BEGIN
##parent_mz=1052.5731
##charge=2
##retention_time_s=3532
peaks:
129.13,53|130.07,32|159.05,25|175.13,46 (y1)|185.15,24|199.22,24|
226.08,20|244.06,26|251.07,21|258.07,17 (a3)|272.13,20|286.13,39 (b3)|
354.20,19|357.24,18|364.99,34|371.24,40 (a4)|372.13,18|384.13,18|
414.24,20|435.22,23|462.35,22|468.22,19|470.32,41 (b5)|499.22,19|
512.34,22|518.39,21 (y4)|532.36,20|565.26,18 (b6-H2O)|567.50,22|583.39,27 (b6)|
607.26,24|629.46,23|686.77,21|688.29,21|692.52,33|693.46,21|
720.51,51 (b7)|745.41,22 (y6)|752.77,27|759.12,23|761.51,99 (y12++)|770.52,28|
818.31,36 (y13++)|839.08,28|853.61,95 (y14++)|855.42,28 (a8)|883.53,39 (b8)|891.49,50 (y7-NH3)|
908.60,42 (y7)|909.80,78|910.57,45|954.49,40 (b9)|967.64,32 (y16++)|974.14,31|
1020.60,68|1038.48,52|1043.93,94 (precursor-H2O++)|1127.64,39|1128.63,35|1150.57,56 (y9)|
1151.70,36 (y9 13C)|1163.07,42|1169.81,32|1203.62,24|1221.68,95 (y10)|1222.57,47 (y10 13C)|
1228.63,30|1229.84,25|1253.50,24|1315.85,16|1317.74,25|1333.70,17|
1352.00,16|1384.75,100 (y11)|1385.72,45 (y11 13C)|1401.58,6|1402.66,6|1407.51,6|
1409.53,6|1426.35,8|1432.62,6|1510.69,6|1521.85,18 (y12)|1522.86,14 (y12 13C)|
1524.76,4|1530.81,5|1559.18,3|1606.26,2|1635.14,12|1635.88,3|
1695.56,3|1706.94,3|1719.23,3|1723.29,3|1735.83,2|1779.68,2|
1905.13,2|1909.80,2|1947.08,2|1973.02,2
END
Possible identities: {"VADIALHYANKYNIMLVR": "99%"}
Calculated monoisotopic mass: 2103.1299 Da
Bonds covered: 12 of 17
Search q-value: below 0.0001
Precursor neutral mass: 2103.132 Da
Residues the ladder does not order: V1-A2, N10-K11, N13-I14, M15-V17

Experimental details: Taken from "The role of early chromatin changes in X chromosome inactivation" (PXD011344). The sample was taken from Mus musculus. Experimental condition: strain: TX1072 female embryonic stem cell line or derived clone; material: embryonic stem cell nuclear extract; extract: anti-FLAG immunoprecipitation, on-bead digest. Enzymatic digestion was performed using trypsin. MS/MS on Orbitrap Fusion, fragmentation by HCD. Fragment m/z values are accurate only to about 0.5.